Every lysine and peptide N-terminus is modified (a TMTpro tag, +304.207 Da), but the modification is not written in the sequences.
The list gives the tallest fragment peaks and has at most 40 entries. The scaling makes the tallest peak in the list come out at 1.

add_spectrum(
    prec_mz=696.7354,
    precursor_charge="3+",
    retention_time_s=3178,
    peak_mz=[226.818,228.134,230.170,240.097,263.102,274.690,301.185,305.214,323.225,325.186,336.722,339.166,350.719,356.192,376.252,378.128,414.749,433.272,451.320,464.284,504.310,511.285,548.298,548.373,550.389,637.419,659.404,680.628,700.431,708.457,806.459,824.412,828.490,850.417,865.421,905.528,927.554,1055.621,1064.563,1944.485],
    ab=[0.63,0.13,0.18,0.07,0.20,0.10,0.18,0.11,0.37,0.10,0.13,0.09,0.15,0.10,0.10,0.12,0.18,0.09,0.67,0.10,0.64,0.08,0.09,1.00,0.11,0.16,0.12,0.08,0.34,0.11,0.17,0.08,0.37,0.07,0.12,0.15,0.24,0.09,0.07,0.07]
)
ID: AQPVQVQQVEEPK
P(correct): 0.99
PTMs: only the fixed ones; Chemical formula: C80[13C]14H156N20[15N]4O28; Calculated mass: 2087.1872 Da; Bond coverage: 10 of 12; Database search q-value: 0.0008; Taxon: Bdellovibrio bacteriovorus; Neutral mass: 2087.184 Da
Fragment matches:
y1: 451.320
y2: 548.373
y2 2+: 274.690
y4: 806.459
y5: 905.528
b1: 376.252
b2: 504.310
b4: 700.431
b5: 828.490
b6: 927.554
b7: 1055.621
y3-H2O: 659.404
int. VQ: 228.134
int. QPV: 325.186
int. QVQ: 356.192
intact tag: 305.214

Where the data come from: Proteins were cut into peptides with trypsin. Instrument used: Orbitrap Fusion Lumos.